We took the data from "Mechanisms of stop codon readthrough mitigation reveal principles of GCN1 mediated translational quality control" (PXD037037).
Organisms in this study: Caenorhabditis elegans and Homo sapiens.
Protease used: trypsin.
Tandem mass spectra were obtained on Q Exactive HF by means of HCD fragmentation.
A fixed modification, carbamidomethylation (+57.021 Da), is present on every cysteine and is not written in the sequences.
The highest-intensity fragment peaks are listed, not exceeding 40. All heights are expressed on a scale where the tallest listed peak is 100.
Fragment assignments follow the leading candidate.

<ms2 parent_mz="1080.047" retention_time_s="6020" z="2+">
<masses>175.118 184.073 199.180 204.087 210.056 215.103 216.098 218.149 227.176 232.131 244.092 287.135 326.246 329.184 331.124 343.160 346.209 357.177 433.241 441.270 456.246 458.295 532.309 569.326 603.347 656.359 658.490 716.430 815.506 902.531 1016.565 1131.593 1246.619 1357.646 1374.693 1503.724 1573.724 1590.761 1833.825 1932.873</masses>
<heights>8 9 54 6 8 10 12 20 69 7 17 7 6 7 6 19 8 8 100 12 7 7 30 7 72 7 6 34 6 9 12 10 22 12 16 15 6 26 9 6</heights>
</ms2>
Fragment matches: y2 +AK at 218.149, y3 +Q at 346.209, y4 +S at 433.241, y5 +V at 532.309, y6 +A at 603.347, y7 +I at 716.430, y8 +V at 815.506, y9 +S at 902.531, y10 +N at 1016.565, y11 +D at 1131.593, y12 +D at 1246.619, y13 +Q at 1374.693, y14 +E at 1503.724, y15 +S at 1590.761, y17 +DQ at 1833.825, b2 +LI at 227.176, b3 +V at 326.246, b4 +D at 441.270, b5 +Q at 569.326, b6 +S at 656.359, y3-NH3 at 329.184, y13-NH3 at 1357.646, y15-NH3 at 1573.724, a2 at 199.180, internal VD at 215.103, internal QS at 216.098, internal DQ at 244.092, internal SQA at 287.135, internal DQS at 331.124, internal VDQ at 343.160, internal IVDQ at 456.246
Leading candidate: LIVDQSEQDDNSVIAVSQAK
Chance of being right: 0.99
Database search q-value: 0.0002 | From protein: Transitional endoplasmic reticulum ATPase homolog 1 (cdc-48.1, P54811) | Species: Caenorhabditis elegans | Order taken from the database: A19-K20